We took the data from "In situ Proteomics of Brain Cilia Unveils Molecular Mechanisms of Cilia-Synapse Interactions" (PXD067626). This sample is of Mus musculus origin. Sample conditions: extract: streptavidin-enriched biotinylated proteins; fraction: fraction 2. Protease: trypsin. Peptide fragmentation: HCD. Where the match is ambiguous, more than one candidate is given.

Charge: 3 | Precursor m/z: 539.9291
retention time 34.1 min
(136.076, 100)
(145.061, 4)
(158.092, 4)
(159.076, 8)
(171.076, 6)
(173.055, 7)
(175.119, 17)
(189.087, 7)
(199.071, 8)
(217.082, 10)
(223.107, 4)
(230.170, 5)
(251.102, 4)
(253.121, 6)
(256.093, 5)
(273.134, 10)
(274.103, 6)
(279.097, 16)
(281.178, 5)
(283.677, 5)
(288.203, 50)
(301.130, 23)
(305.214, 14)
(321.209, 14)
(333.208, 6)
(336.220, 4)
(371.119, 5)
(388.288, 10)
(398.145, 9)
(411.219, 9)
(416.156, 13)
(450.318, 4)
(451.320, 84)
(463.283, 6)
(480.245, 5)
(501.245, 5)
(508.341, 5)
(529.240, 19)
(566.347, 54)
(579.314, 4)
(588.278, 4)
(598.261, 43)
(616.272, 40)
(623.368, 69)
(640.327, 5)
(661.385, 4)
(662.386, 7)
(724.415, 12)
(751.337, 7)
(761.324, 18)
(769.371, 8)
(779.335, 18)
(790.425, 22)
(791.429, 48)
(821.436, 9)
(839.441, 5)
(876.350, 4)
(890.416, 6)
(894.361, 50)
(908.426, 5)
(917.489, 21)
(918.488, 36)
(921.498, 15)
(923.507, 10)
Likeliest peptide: HYDLSYDTGDK(tmtpro) - 0.99
Chemical formula: C65[13C]7H105N15[15N]2O25
Theoretical neutral mass: 1616.7643 Da
Precursor mass error: +0.7 ppm
Matched intensity: 67%
Backbone bonds with an ion: 9 of 10
Protein's organism: Mus musculus
Measured neutral mass: 1616.765 Da
Residues the ladder does not order: H1-Y2
Fragment annotation:
(136.076, 100) [imm(Y)]
(145.061, 4) [int. GD-CO]
(158.092, 4) [?]
(159.076, 8) [int. TG]
(171.076, 6) [?]
(173.055, 7) [int. GD]
(175.119, 17) [?]
(189.087, 7) [int. DT-CO]
(199.071, 8) [int. DT-H2O]
(217.082, 10) [int. DT]
(223.107, 4) [int. SY-CO]
(230.170, 5) [?]
(251.102, 4) [int. SY]
(253.121, 6) [?]
(256.093, 5) [int. DTG-H2O]
(273.134, 10) [a2+]
(274.103, 6) [int. DTG]
(279.097, 16) [int. YD]
(281.178, 5) [?]
(283.677, 5) [y2++]
(288.203, 50) [?]
(301.130, 23) [b2+]
(305.214, 14) [cleaved tag]
(321.209, 14) [?]
(333.208, 6) [?]
(336.220, 4) [?]
(371.119, 5) [?]
(388.288, 10) [?]
(398.145, 9) [b3-H2O+]
(411.219, 9) [y5-H2O++]
(416.156, 13) [b3+]
(450.318, 4) [?]
(451.320, 84) [y1+]
(463.283, 6) [?]
(480.245, 5) [?]
(501.245, 5) [a4+]
(508.341, 5) [?]
(529.240, 19) [b4+]
(566.347, 54) [y2+]
(579.314, 4) [?]
(588.278, 4) [a5+]
(598.261, 43) [b5-H2O+]
(616.272, 40) [b5+]
(623.368, 69) [y3+]
(640.327, 5) [?]
(661.385, 4) [?]
(662.386, 7) [?]
(724.415, 12) [y4+]
(751.337, 7) [a6+]
(761.324, 18) [b6-H2O+]
(769.371, 8) [?]
(779.335, 18) [b6+]
(790.425, 22) [?]
(791.429, 48) [?]
(821.436, 9) [y5-H2O+]
(839.441, 5) [y5+]
(876.350, 4) [b7-H2O+]
(890.416, 6) [?]
(894.361, 50) [b7+]
(908.426, 5) [?]
(917.489, 21) [?]
(918.488, 36) [?]
(921.498, 15) [?]
(923.507, 10) [?]